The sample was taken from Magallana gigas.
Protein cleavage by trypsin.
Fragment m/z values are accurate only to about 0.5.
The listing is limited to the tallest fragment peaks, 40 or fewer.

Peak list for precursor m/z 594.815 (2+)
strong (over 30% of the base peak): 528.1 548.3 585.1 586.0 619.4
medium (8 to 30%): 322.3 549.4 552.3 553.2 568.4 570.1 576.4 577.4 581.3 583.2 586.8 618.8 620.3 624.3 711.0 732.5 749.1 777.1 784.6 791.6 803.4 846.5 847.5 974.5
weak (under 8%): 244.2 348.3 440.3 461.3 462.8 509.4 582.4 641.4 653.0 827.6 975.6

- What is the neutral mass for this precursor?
  From (m/z − 1.00728) × 2 we get 1187.615 Da.

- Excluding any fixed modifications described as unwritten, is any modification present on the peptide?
  The answer is no.

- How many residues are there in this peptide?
  Length: 12 residues.

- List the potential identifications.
  VDGANLASINSK 0.99

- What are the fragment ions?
  244.2 a3, 348.3 y3, 440.3 b5-NH3, 461.3 y4, 548.3 y5, 549.4 y5 M+1, 552.3 b6-H2O, 553.2 b6-NH3, 586.0 parent-H2O^2, 619.4 y6, 620.3 y6 M+1, 624.3 b7-NH3, 641.4 b7, 732.5 y7, 846.5 y8, 847.5 y8 M+1, 974.5 y10, 975.6 y10 M+1

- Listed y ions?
  y3, y4, y5, y6, y7, y8 and y10.